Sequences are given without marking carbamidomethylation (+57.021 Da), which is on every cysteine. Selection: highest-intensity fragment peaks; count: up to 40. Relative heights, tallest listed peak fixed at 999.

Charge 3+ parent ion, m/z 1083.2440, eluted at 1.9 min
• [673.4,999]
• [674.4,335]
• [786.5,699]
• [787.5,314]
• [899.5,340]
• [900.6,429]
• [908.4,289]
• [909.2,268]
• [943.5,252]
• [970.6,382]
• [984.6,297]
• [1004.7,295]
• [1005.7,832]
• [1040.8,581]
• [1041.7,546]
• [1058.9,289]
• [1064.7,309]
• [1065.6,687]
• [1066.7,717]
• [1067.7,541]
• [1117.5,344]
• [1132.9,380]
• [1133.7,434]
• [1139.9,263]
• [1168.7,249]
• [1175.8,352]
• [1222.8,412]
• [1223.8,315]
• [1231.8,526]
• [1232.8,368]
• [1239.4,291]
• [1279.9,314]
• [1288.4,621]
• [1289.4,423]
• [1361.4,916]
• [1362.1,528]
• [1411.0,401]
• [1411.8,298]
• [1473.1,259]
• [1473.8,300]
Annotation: 673.4: y6, 674.4: y6 iso1, 786.5: y7, 787.5: y7 iso1, 899.5: y8, 970.6: y9, 984.6: b9, 1040.8: y19 2+, 1132.9: y21 2+, 1139.9: b21 2+, 1168.7: b11, 1231.8: b23 2+, 1288.4: b24 2+, 1361.4: y25 2+, 1411.0: y26 2+, 1473.1: b28 2+, 1473.8: y13
Peptide: SLNLVSEQLLAANGLNHQDLFAILGQLAER
Estimated confidence: probable
PTMs: none; Molecular formula: C143H235N41O45; Measured neutral mass: 3246.710 Da; Order not fixed by the main ion series: S1-L4, S6-L9, L10-A11, A12-H17, Q18-F21, G25-A28, E29-R30

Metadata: Proteolysis was carried out with trypsin. Measurements were performed with LTQ Orbitrap Velos as the instrument. Fragments were measured at unit resolution, so match them within 0.5 m/z.